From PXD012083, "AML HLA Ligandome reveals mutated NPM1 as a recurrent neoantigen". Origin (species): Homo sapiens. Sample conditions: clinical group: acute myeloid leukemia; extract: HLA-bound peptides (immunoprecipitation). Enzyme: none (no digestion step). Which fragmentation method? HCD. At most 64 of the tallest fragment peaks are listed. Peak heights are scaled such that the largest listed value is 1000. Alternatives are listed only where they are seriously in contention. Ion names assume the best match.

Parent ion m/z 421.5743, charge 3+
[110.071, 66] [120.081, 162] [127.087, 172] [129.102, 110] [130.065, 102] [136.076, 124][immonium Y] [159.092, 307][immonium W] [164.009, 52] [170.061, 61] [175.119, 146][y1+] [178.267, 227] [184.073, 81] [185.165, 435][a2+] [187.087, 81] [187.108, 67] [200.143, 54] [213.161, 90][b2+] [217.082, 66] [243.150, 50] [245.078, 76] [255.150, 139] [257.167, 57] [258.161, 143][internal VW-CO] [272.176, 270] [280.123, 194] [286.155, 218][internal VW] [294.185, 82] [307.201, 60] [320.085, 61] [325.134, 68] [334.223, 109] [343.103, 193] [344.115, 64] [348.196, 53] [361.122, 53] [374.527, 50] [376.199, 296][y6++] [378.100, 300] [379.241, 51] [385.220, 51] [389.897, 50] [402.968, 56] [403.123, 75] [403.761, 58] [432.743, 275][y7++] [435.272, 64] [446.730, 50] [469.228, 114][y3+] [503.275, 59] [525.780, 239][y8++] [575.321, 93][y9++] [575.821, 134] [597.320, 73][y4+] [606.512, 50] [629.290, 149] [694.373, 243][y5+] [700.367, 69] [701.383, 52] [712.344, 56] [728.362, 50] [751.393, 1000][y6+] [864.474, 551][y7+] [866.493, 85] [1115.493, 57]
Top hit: IVWLGPKYMR (prob. 0.99)
Mods: none
Error: +0.4 ppm
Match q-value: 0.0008
Source protein: Very long chain fatty acid elongase 5 (ELOVL5, Q9NYP7)
Organism: Homo sapiens
Order not shown by the fragments: Y8-M9